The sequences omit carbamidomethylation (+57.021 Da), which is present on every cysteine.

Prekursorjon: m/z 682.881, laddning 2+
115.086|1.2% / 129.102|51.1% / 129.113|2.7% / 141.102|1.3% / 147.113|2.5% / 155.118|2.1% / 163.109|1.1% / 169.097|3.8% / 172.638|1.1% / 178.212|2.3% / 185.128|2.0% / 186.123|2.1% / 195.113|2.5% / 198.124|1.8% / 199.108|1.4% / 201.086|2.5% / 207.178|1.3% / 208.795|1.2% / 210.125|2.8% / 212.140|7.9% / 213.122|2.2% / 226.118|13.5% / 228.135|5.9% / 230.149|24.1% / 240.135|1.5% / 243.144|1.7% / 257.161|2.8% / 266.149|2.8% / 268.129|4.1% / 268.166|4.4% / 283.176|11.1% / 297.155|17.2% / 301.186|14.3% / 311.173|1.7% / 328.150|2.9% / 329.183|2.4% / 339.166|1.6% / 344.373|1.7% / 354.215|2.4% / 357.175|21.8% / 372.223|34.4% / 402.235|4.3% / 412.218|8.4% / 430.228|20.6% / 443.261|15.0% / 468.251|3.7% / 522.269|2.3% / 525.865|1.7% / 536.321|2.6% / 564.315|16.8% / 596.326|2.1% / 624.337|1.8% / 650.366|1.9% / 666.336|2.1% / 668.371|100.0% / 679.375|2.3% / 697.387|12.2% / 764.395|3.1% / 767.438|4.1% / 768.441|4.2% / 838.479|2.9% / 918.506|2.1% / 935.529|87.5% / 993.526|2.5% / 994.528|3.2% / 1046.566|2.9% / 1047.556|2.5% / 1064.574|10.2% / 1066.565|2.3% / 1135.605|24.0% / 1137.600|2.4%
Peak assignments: y(1) 147.113 | y(3) 372.223 | y(4) 443.261 | y(6) 668.371 | y(7) 767.438 | y(8) 838.479 | y(9) 935.529 | y(10) 1064.574 | y(11) 1135.605 | b(2) 230.149 | b(3) 301.186 | b(4) 430.228 | b(7) 697.387 | b(10) 993.526 | y(1)-H2O 129.102 | y(2)-H2O 257.161 | y(3)-H2O 354.215 | y(9)-NH3 918.506 | y(10)-H2O 1046.566 | b(2)-H2O 212.140 | b(2)-NH3 213.122 | b(3)-H2O 283.176 | b(4)-H2O 412.218 | b(7)-H2O 679.375 | a(4) 402.235 | internal PA-CO 141.102 | internal PA 169.097 | internal PQ-CO 198.124 | internal AE 201.086 | internal PQ 226.118 | internal PAV 268.166 | internal PQA 297.155 | internal KAE-H2O 311.173 | internal KAE 329.183 | internal PQAPQ 522.269 | internal PAVPQA 564.315
Ranked matches:
1. TKAEPAVPQAPQK - high, 99%
Modifications: none
Formula: C60H101N17O19
Bond coverage: 9 of 12
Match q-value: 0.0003
Order not shown by the fragments: T1-K2, P8-Q9, P11-Q12

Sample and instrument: The sample was digested using trypsin. Measured on Orbitrap Fusion Lumos.